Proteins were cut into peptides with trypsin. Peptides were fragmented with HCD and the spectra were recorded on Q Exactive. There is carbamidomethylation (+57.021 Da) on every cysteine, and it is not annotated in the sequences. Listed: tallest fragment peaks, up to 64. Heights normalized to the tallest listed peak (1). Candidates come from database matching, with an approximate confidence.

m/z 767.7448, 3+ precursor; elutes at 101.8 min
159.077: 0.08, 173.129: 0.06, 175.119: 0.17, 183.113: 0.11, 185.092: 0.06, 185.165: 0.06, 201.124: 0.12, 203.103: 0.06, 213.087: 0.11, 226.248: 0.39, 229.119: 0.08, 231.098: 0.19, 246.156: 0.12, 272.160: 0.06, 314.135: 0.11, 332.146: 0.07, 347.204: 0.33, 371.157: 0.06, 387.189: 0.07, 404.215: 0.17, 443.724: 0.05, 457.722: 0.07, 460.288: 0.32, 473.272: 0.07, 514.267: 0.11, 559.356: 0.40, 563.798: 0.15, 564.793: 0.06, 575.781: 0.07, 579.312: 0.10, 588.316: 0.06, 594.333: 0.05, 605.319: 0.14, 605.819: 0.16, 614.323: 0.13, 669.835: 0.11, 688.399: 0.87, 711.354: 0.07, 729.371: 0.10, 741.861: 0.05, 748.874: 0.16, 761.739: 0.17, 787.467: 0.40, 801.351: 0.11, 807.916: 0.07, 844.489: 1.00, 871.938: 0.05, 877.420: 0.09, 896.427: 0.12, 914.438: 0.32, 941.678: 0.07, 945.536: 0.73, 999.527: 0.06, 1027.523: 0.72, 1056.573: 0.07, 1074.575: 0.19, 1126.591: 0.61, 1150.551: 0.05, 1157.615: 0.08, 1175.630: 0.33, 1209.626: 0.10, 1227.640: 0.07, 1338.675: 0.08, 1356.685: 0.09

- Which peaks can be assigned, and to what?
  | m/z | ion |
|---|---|
| 175.119 | y1 |
| 246.156 | y2 |
| 347.204 | y3 |
| 460.288 | y4 |
| 559.356 | y5 |
| 688.399 | y6 |
| 787.467 | y7 |
| 844.489 | y8 |
| 945.536 | y9 |
| 473.272 | y9^2+ |
| 1074.575 | y10 |
| 1175.630 | y11 |
| 588.316 | y11^2+ |
| 159.077 | b2 |
| 801.351 | b7 |
| 914.438 | b8 |
| 457.722 | b8^2+ |
| 1027.523 | b9 |
| 514.267 | b9^2+ |
| 1126.591 | b10 |
| 563.798 | b10^2+ |
| 1227.640 | b11 |
| 614.323 | b11^2+ |
| 1356.685 | b12 |
| 729.371 | b13^2+ |
| 871.938 | b16^2+ |
| 1056.573 | y10-H2O |
| 1157.615 | y11-H2O |
| 579.312 | y11-H2O^2+ |
| 999.527 | y18-NH3^2+ |
| 896.427 | b8-H2O |
| 1209.626 | b11-H2O |
| 605.319 | b11-H2O^2+ |
| 1338.675 | b12-H2O |
| 669.835 | b12-H2O^2+ |
| 748.874 | b14-H2O^2+ |
| 761.739 | parent-H2O^3+ |
| 173.129 | int(VT-CO) |
| 183.113 | int(VT-H2O) |
| 201.124 | int(VT) |
| 203.103 | int(TE-CO) |
| 213.087 | int(TE-H2O) |
| 229.119 | int(VE) |
| 231.098 | int(TE) |
| 314.135 | int(TET-H2O) |
| 332.146 | int(TET) |
| 387.189 | int(ETGV) |
| 605.819 | b11-H2O^2+ iso1 |

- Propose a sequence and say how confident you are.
  SAQFEHTLLVTETGVEVLTAR, probability 0.99